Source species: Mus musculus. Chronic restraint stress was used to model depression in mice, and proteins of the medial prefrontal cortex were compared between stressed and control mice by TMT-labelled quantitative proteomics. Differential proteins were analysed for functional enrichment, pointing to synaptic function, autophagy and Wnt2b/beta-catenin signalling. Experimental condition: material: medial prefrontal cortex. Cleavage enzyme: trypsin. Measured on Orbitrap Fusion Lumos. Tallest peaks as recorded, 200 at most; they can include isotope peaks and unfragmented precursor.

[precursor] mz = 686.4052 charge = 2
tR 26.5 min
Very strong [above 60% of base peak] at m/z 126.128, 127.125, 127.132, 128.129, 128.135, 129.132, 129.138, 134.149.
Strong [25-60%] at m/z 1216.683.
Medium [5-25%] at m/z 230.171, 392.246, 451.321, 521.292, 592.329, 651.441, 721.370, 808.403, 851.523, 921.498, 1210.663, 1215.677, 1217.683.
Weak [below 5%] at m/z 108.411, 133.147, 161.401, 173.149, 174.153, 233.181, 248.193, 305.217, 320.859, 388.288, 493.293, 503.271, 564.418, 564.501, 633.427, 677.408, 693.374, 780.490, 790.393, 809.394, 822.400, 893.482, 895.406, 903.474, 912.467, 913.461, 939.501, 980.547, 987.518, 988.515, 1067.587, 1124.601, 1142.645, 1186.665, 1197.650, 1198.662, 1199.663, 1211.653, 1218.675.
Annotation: tag reporter = 126.13; tag reporter = 127.13; tag reporter = 127.13; tag reporter = 128.13; tag reporter = 128.14; tag reporter = 129.13; tag reporter = 129.14; tag reporter = 133.15; tag reporter = 134.15; cleaved tag = 305.22; b1 = 392.25; y1 = 451.32; a2 = 493.29; b2-H2O = 503.27; b2 = 521.29; b3 = 592.33; y3-H2O = 633.43; y3 = 651.44; parent-H2O²⁺ = 677.41; a4 = 693.37; b4 = 721.37; y4 = 780.49; b5-H2O = 790.39; b5 = 808.40; y5 = 851.52; b6-H2O = 903.47; b6 = 921.50; y6 = 980.55
Peptide candidates:
#1 [TMTpro]-SEAESLK[TMTpro] | 0.99
Theoretical neutral mass: 1370.7902 Da | Precursor mass error: +4.1 ppm | Matched intensity: 84% | Backbone bonds with an ion: 6 of 6 | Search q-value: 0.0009 | From protein: Guanine nucleotide-binding protein subunit beta-5 (Gnb5, P62881) | Protein positions: 59-65 | Measured neutral mass: 1370.796 Da | Stretches of unproven order: none